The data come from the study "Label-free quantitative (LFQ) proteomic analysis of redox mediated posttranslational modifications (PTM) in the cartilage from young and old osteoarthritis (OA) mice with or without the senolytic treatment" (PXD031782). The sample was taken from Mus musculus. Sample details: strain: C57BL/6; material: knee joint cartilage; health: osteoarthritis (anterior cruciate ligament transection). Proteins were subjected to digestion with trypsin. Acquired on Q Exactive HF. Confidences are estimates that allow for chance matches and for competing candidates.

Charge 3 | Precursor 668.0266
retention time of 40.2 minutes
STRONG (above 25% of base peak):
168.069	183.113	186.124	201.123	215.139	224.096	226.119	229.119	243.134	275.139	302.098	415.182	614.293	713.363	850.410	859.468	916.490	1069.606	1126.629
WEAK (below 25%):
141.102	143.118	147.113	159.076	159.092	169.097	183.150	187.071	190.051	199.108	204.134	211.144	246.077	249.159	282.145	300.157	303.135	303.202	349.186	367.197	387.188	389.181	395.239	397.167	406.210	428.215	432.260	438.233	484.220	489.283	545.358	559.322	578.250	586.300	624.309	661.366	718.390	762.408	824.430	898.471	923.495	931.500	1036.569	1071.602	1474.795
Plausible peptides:
  IDADIYGKPIPTTQWVK(cam), 0.75
Assignments: immonium W at 159.092 | y1-H2O+ at 186.124 | a2+ at 201.123 | y1+ at 204.134 | b2+ at 229.119 | b3-H2O+ at 282.145 | b3+ at 300.157 | internal DAD at 302.098 | y2+ at 303.202 | internal YGK at 349.186 | a4+ at 387.188 | b4+ at 415.182 | internal PTTQ at 428.215 | y3+ at 489.283 | internal PTTQW at 614.293 | internal PTTQWV at 713.363 | y5+ at 718.390 | y7-H2O+ at 898.471 | y7+ at 916.490 | y9+ at 1126.629 | y12+ at 1474.795